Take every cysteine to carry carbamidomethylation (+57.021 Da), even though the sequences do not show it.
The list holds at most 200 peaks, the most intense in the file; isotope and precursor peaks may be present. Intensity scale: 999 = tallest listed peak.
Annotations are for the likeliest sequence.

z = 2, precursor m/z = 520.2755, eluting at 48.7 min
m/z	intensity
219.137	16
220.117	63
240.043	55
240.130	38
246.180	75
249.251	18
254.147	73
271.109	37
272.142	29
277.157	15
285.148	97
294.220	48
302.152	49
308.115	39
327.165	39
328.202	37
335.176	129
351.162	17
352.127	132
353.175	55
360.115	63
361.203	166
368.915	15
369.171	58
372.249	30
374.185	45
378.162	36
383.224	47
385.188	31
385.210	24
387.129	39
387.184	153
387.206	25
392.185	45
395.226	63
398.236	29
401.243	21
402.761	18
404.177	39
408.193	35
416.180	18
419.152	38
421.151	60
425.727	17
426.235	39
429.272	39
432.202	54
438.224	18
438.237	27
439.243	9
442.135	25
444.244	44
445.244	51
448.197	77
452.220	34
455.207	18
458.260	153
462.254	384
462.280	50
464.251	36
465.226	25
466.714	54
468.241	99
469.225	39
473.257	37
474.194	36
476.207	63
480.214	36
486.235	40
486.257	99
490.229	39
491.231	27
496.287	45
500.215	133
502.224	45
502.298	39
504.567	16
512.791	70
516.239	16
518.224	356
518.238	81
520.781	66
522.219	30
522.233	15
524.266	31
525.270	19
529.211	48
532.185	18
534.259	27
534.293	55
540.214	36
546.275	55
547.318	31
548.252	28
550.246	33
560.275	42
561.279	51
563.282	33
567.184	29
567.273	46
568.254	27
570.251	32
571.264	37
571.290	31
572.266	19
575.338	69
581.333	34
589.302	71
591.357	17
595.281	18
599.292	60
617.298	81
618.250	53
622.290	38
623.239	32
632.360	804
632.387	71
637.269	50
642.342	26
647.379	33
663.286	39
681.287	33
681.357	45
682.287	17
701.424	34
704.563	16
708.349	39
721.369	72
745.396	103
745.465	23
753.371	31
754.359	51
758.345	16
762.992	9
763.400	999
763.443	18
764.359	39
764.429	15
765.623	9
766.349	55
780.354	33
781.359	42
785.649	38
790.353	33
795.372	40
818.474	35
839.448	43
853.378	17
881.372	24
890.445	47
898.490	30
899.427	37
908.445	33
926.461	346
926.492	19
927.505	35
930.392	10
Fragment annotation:
ion	m/z
y2+ +VK	246.180
y3+ +D	361.203
y4+ +T	462.254
y5+ +L	575.338
y6+ +G	632.360
y7+ +M	763.400
y8+ +Y	926.461
b2+ +IY	277.157
b3+ +M	408.193
y4-H2O+	444.244
y7-H2O+	745.396
y8-H2O+	908.445
int MGL	302.152
int GLTD	387.184
Best candidate: IYMGLTDVK, probability 0.99
Mods: none
Chemical formula: C47H78N10O14S
Calculated monoisotopic mass: 1038.5420 Da
Precursor mass error: -5.3 ppm
Matched intensity: 35%
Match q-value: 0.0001
Protein: Vitamin K-dependent protein C (c1r, A0A8C9YN25)
Location: 538-546
Observed mass: 1038.536 Da
Stretches of unproven order: V8-K9

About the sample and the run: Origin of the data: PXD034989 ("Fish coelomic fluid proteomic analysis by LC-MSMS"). Digestion: trypsin. MS used: timsTOF Pro.